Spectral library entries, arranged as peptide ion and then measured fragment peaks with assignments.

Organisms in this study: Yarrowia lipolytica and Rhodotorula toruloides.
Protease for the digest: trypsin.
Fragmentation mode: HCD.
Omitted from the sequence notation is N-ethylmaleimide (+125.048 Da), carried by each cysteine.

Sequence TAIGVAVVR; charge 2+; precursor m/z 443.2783
<pre>
110.071;2
129.102;2
136.075;3
141.102;1
143.117;2 "internal IG-CO"
145.097;33 "a(2)"
147.112;2
157.133;2 "internal AI-CO"
169.097;1
171.112;3 "internal IG"
173.075;1
173.092;31 "b(2)"
175.118;7 "y(1)"
178.314;2
185.128;1 "internal AI"
199.108;1
199.180;6
227.102;3
228.133;2 "internal GVA"
229.118;2
241.155;3
249.159;1
257.160;2 "y(2)-NH3"
261.157;1
270.181;2 "internal IGV"
272.184;2 "y(5)(2+)"
274.187;2 "y(2)"
286.176;4 "b(3)"
298.140;1
325.188;1 "b(4)-H2O"
326.172;1
327.203;1 "internal GVAV"
333.188;1
341.216;1 "internal AIGV"
343.197;4 "b(4)"
357.237;6 "y(7)(2+)"
364.823;3
373.256;6 "y(3)"
386.221;9
396.208;1
411.224;2
434.273;2 "precursor-H2O(2+)"
446.274;3
501.280;1
517.277;4
543.360;13 "y(5)"
545.338;5
583.353;1 "y(6)-NH3"
587.279;1
600.382;100 "y(6)"
607.297;2
609.344;3
658.387;4
659.379;3
674.380;4
713.465;57 "y(7)"
717.393;2
771.443;2
772.434;2
784.501;3 "y(8)"
788.418;3
799.325;3
800.318;1
879.782;1
</pre>
Posterior probability: 99%

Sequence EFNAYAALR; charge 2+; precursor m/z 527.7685
<pre>
110.070;9
120.080;10 "Imm-F"
127.086;17
129.102;5
136.075;8 "Imm-Y"
143.117;7
147.112;7
155.080;16
171.112;12
175.118;15 "y(1)"
178.323;5
213.086;10
228.134;5
229.118;8
231.112;14
242.149;11
249.122;23 "a(2)"
259.106;9 "b(2)-H2O"
268.165;8
270.108;36
277.117;7 "b(2)"
286.139;11
288.202;6 "y(2)"
299.170;5
300.154;12
315.130;8
339.165;5
353.253;6
354.202;5
357.176;34
359.240;14 "y(3)"
373.150;34 "b(3)-H2O"
386.206;5
392.241;7
392.740;16
400.218;6
410.239;11
411.225;6
414.198;21
425.239;7
428.214;24
430.277;43 "y(4)"
438.235;10
444.187;16 "b(4)-H2O"
449.719;100
456.247;11
458.310;5
481.276;6
482.260;13
499.334;53
509.268;7
518.284;10
518.767;6 "precursor-H2O(2+)"
562.231;9
571.392;7
593.342;45 "y(5)"
664.377;23 "y(6)"
696.343;8
778.423;39 "y(7)"
783.474;23
784.476;60
792.357;8
805.460;8
899.503;19
</pre>
Posterior probability: 99%

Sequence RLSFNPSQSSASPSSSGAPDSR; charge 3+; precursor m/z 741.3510
<pre>
148.217;7
148.238;3
157.097;3 "internal PS-CO"
175.118;2 "y(1)"
178.314;2
185.091;5 "internal PS"
246.108;2 "internal SSA"
254.112;2
262.150;21 "y(2)"
267.107;2
295.138;3 "internal PSQ-H2O"
313.149;3 "internal PSQ"
379.201;4
392.707;8 "b(7)-H2O(2+)"
401.712;2 "b(7)(2+)"
451.194;2
456.736;7 "b(8)-H2O(2+)"
465.742;4 "b(8)(2+)"
474.229;11 "y(4)"
480.721;20 "y(10)(2+)"
486.750;2
500.252;9 "b(9)-H2O(2+)"
504.292;3 "b(4)"
509.257;6 "b(9)(2+)"
524.238;5 "y(11)(2+)"
534.764;6
543.768;6 "b(10)-H2O(2+)"
545.266;2 "y(5)"
570.281;2
579.285;5 "b(11)-H2O(2+)"
584.291;2
602.288;12 "y(6)"
612.286;2
614.275;3
618.333;36 "b(5)"
631.809;5 "b(12)(2+)"
642.266;17
681.195;3
689.319;12 "y(7)"
699.301;2
713.338;100
723.305;2
735.348;3 "precursor-H2O(3+)"
776.350;10 "y(8)"
784.410;4 "b(7)-H2O"
802.415;11 "b(7)"
863.380;16 "y(9)"
930.473;12 "b(8)"
942.421;4 "y(10)-H2O"
960.433;63 "y(10)"
999.501;3 "b(9)-H2O"
1017.505;5 "b(9)"
1047.466;23 "y(11)"
1086.520;2 "b(10)-H2O"
1104.541;6 "b(10)"
1118.504;8 "y(12)"
1147.583;6 "a(11)"
1175.574;14 "b(11)"
1205.540;7 "y(13)"
1234.613;6 "a(12)"
1244.597;5 "b(12)-H2O"
1262.605;29 "b(12)"
1274.544;2 "y(14)-H2O"
1292.564;6 "y(14)"
</pre>
Posterior probability: 99%

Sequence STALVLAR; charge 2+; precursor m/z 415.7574
<pre>
110.071;1
115.086;1
116.070;20
120.080;1
136.075;2
143.080;22
145.096;4 "internal TA-CO"
155.080;2 "internal TA-H2O"
157.132;9 "internal AL-CO"
158.091;2 "y(1)-NH3"
161.091;25 "a(2)"
169.096;2
171.075;34 "b(2)-H2O"
173.091;4 "internal TA"
173.127;2
175.118;16 "y(1)"
178.308;1
178.327;2
185.127;7 "internal AL"
185.164;3 "internal LV-CO"
187.107;1
189.068;1
189.086;20 "b(2)"
197.091;3
213.159;3 "internal LV"
214.117;3
216.096;1
229.128;4 "y(2)-NH3"
239.175;1
242.112;42 "b(3)-H2O"
246.154;8 "y(2)"
260.123;10 "b(3)"
268.166;1
284.196;5 "internal ALV"
342.213;4 "y(3)-NH3"
345.213;3 "a(4)"
355.196;2 "b(4)-H2O"
359.239;32 "y(3)"
359.291;1
367.221;2
373.207;5 "b(4)"
378.177;1
397.279;1 "internal ALVL"
406.752;8 "precursor-H2O(2+)"
441.282;3 "y(4)-NH3"
458.307;67 "y(4)"
554.364;1 "y(5)-NH3"
571.391;58 "y(5)"
616.360;1
642.428;100 "y(6)"
731.395;3
743.477;2 "y(7)"
753.465;2
</pre>
Posterior probability: 99%

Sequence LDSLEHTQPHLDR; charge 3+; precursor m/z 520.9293
<pre>
110.071;6 "Imm-H"
157.133;2
173.128;10
175.119;11 "y(1)"
183.112;9
201.123;22 "a(2)"
229.118;23 "b(2)"
239.114;3 "internal HT"
249.098;2 "internal EH-H2O"
267.109;5 "internal EH"
270.648;2 "y(4)(2+)"
290.145;4 "y(2)"
298.140;7 "b(3)-H2O"
316.150;9 "b(3)"
319.174;13 "y(5)(2+)"
383.228;3
403.229;8 "y(3)"
411.223;2 "b(4)-H2O"
415.882;4 "y(10)(3+)"
433.727;5 "y(7)(2+)"
438.889;9
444.893;44 "y(11)(3+)"
467.225;3 "internal SLEH"
477.231;4
483.235;21 "y(12)(3+)"
493.251;12 "y(8)-H2O(2+)"
494.587;3
502.256;38 "y(8)(2+)"
508.922;4
509.250;3
514.926;28 "precursor-H2O(3+)"
540.285;6 "y(4)"
548.767;4
557.772;16 "y(9)-H2O(2+)"
566.777;20 "y(9)(2+)"
568.272;3
579.781;3 "b(10)(2+)"
582.252;4
614.313;2 "y(10)-H2O(2+)"
623.319;14 "y(10)(2+)"
637.340;46 "y(5)"
657.830;17 "y(11)-H2O(2+)"
666.835;88 "y(11)(2+)"
678.321;3
680.332;3
683.300;2
695.336;2 "b(6)"
696.332;5
706.340;2
706.828;2
715.343;22 "y(12)-H2O(2+)"
724.348;100 "y(12)(2+)"
729.344;2
748.372;2 "y(6)-NH3"
765.397;11 "y(6)"
793.347;3
811.359;5
827.397;2
866.444;22 "y(7)"
924.439;4 "b(8)"
1003.502;8 "y(8)"
1132.542;4 "y(9)"
1158.548;3 "b(10)"
1273.574;2
</pre>
Posterior probability: 99%

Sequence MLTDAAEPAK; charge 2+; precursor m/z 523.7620
<pre>
147.113;3 "y(1)"
172.115;10
178.310;1
215.139;2 "internal LT"
217.083;2 "internal TD"
217.137;74 "a(2)"
245.132;27 "b(2)"
288.119;1 "internal TDA"
297.193;1 "y(3)-H2O"
315.203;21 "y(3)"
346.179;5 "b(3)"
392.695;3 "y(8)-H2O(2+)"
401.701;3 "y(8)(2+)"
426.235;1 "y(4)-H2O"
444.244;3 "y(4)"
445.730;3
449.238;5 "y(9)-H2O(2+)"
461.206;1 "b(4)"
472.214;3
488.198;2
499.762;2
506.242;1
514.758;26 "precursor-H2O(2+)"
514.845;1
515.281;9 "y(5)"
586.320;14 "y(6)"
701.346;23 "y(7)"
714.309;2 "b(7)-H2O"
784.381;3 "y(8)-H2O"
802.393;100 "y(8)"
812.380;2
897.468;4 "y(9)-H2O"
915.476;17 "y(9)"
</pre>
Posterior probability: 99%